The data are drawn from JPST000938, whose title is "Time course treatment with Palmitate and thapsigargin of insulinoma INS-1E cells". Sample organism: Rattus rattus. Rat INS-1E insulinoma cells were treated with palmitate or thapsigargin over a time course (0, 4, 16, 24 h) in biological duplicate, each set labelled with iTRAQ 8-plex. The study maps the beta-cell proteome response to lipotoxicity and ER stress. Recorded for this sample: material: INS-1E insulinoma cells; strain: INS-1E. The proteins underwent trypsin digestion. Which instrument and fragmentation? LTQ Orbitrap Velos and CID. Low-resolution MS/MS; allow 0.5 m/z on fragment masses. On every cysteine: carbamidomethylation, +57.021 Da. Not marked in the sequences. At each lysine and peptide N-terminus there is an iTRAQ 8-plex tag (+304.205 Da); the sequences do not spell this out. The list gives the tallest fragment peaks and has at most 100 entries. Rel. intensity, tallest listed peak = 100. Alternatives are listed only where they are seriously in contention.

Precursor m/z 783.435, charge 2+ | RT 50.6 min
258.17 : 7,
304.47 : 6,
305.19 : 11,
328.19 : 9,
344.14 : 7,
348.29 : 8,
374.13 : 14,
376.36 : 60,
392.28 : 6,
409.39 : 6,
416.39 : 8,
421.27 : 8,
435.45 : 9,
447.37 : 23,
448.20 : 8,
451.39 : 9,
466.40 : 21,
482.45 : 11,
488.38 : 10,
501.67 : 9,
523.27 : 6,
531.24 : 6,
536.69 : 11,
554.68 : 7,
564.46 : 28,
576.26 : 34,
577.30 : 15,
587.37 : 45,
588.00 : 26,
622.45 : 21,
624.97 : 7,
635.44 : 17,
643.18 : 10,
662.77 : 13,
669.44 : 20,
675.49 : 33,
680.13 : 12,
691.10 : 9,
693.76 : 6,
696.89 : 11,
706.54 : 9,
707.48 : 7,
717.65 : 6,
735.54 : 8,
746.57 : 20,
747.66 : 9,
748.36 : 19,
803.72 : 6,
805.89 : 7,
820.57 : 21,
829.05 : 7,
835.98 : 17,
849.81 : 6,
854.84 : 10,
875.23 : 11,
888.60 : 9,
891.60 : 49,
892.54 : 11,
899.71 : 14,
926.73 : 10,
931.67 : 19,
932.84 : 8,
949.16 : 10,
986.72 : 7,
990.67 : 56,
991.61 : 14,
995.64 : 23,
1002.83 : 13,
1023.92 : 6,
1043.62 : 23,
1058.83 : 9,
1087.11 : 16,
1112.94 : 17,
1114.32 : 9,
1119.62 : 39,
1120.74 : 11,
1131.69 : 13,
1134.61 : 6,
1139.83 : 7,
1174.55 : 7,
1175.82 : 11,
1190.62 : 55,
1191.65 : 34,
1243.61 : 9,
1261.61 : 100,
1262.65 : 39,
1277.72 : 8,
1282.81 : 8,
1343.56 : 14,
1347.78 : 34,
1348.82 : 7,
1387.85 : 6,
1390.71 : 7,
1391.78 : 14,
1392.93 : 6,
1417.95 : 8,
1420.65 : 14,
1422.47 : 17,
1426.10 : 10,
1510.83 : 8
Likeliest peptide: AAEVANAAEFIR
Probability correct: 99%
Modifications: only the fixed ones | Molecular formula: C62[13C]7H112N19[15N]O21 | Theoretical neutral mass: 1564.8516 Da | Share of listed intensity explained: 40% | Backbone bonds with an ion: 10 of 11 | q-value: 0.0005 | Source protein: ATP-binding cassette sub-family B member 10, mitochondrial (Abcb10, Q5FVL8) | Residues: 571-582 | Neutral mass: 1564.855 Da | Order not fixed by the main ion series: F10-I11
Peak identities: {"a1": 348.29, "b1": 376.36, "y3": 435.45, "b2": 447.37, "b2+i": 448.20, "y4": 564.46, "b3": 576.26, "b3+i": 577.30, "y5": 635.44, "b4": 675.49, "y6": 706.54, "b5": 746.57, "b5+i": 747.66, "y7": 820.57, "y8": 891.60, "y8+i": 892.54, "b7": 931.67, "b7+i": 932.84, "y9": 990.67, "y9+i": 991.61, "y10": 1119.62, "y10+i": 1120.74, "b9": 1131.69, "y11": 1190.62, "y11+i": 1191.65, "b11": 1391.78, "b11+i": 1392.93}